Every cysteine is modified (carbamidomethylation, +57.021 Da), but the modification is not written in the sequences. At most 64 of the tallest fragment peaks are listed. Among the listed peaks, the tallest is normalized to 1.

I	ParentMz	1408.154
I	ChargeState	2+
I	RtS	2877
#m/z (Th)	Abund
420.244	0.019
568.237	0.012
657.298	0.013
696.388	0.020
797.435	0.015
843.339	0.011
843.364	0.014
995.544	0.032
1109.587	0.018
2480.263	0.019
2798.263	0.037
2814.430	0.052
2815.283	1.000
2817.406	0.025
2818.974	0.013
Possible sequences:
  YYTSAADAMAGTNEIM(+15.99)NPTTYLSVSK, 50%
  YYTSAADAM(+15.99)AGTNEIMNPTTYLSVSK, 40%
Localization is not certain.
Protein match: L-type lectin-like domain-containing protein (D1632_03300, A0A3M7LE36); Position in protein: 470-495; Organism: Chryseobacterium nematophagum; Observed mass: 2814.293 Da
Marked peaks for the leading candidate: y4 420.244 | y6 696.388 | y7 797.435 | y9 995.544 | y10 1109.587 | b6 657.298 | b8 843.364 | b5-18 568.237 | parent 2815.283

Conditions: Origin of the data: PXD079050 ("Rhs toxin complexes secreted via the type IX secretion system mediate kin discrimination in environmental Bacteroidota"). The sample analysed here came from Chryseobacterium nematophagum. Sample details: material: culture supernatant (secreted proteins); genotype: wild type; time: overnight culture; extract: TCA precipitation. Peptides were generated by digestion with trypsin. The measurements were made on timsTOF HT.